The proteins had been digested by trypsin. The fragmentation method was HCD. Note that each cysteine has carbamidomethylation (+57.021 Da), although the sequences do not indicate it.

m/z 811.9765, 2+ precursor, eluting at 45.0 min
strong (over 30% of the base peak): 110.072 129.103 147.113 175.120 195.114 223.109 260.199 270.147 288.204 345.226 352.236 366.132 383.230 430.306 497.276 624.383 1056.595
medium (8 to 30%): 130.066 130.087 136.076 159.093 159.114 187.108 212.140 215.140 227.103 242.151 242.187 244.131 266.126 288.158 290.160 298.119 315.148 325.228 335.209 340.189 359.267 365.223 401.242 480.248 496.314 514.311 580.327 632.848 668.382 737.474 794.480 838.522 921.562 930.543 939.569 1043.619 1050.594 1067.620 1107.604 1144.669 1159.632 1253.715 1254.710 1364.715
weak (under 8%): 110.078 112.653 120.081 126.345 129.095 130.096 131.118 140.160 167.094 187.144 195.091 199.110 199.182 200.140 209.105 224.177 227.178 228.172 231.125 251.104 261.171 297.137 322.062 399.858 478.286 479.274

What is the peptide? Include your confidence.
1) KLQWQTTLGHAVLK: 0.99

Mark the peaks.
H immonium = 110.072, y1-H2O+ = 129.103, y1-NH3+ = 130.087, y1+ = 147.113, W immonium = 159.093, b2-H2O+ = 224.177, b2+ = 242.187, y2+ = 260.199, internal-GHA = 266.126, b3-H2O+ = 352.236, y3+ = 359.267, y4+ = 430.306, y6+ = 624.383, b11++ = 632.848, y7+ = 737.474, y8+ = 838.522, y9-H2O+ = 921.562, y9+ = 939.569, y10-NH3+ = 1050.594, b9+ = 1056.595, y10+ = 1067.620, y11+ = 1253.715

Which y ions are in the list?
y1, y2, y3, y4, y6, y7, y8, y9, y10 and y11.

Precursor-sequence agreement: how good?
The error is +4.9 ppm, given a calculated m/z of 811.9725.

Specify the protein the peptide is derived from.
Cullin-4A (CUL4A, Q13619), residues 566 to 579.

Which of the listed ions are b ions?
b2, b9 and b11.